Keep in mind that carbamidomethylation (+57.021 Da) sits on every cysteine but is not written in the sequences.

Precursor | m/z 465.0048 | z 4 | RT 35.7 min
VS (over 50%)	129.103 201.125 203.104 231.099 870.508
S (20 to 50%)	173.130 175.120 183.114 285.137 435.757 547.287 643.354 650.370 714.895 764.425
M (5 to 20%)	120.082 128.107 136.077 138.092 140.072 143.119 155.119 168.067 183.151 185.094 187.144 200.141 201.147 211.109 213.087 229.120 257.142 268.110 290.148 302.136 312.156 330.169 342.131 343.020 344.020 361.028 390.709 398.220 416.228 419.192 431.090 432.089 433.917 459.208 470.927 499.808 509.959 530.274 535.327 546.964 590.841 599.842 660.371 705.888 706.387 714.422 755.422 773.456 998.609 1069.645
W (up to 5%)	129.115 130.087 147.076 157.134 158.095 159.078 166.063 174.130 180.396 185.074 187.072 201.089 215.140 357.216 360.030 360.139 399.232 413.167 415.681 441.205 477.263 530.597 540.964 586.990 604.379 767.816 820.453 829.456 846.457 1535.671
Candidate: VTEVETEAKPLLKEDR
ID confidence: 99%
Modifications: none
Error: +0.5 ppm
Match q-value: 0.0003
Measured neutral mass: 1855.990 Da
Marked peaks: y7+ (870.508), int. TE (231.099), b2+ (201.125), int. TE-CO (203.104), y13++ (764.425), y12++ (714.895), y11++ (650.370), y5-NH3+ (643.354), a2+ (173.130), y1+ (175.120), b2-H2O+ (183.114), y7++ (435.757), y4+ (547.287), int. EV (229.120), int. AK (200.141), int. TE-H2O (213.087), y9++ (535.327), y12-NH3++ (706.387), y10++ (599.842), y12-H2O++ (705.888), y5+ (660.371), y2+ (290.148), y8++ (499.808), y3+ (419.192), y10-H2O++ (590.841), b3+ (330.169), b3-H2O+ (312.156), y9+ (1069.645), int. EV-H2O (211.109), y11+++ (433.917), int. TEA (302.136), y8+ (998.609), int. AK M+1 (201.147), y13-H2O++ (755.422), y6+ (773.456), y13+++ (509.959), int. EA (201.089), y9+++ (357.216), immonium R (129.115), y1-NH3+ (158.095)

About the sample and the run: The material is from Arabidopsis thaliana. Proteins were proteolysed with trypsin. Measured on Orbitrap Exploris 480 (HCD).